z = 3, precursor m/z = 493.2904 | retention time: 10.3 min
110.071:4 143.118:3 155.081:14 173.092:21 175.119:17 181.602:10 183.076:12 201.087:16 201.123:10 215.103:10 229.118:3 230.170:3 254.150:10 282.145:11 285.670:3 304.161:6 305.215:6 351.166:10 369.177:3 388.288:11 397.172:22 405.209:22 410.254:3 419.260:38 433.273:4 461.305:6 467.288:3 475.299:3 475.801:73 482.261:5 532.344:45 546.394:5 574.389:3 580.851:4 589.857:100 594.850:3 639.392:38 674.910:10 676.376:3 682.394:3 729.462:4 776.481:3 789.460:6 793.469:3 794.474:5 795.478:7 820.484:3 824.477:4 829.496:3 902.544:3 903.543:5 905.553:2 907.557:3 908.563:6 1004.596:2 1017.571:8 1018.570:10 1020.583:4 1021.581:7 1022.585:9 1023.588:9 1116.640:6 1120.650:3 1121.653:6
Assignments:
175.119 → y1 +R
304.161 → y2 +E
405.209 → y3 +T
419.260 → y4^2+ +K[TMTpro]
475.801 → y5^2+ +L
532.344 → y6^2+ +I
589.857 → y7^2+ +D
639.392 → y8^2+ +V
674.910 → y9^2+ +A
201.087 → b2 +EA
820.484 → y4-NH3
410.254 → y4-H2O^2+
467.288 → y5-NH3^2+
580.851 → y7-H2O^2+
183.076 → b2-H2O
282.145 → b3-H2O
397.172 → b4-H2O
173.092 → a2
201.123 → internal DI-CO
215.103 → internal VD
229.118 → internal DI
546.394 → internal LK[TMTpro]
776.481 → internal LK[TMTpro]TE
305.215 → cleaved tag
Sequence: EAVDILK[TMTpro]TER
Match probability: 0.99
Theoretical neutral mass: 1476.8472 Da | Error: +1.4 ppm | Explained intensity: 69% | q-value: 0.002 | Source protein: Adenosine deaminase (Ada, P03958) | Species: Mus musculus | Residues the ladder does not order: none

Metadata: The biological source of the sample is Mus musculus. Conditions of this sample: multiplex: pooled TMTpro-16plex channels of mixed experimental conditions. Proteins were subjected to digestion with trypsin. Run on Orbitrap Eclipse, fragmented with HCD.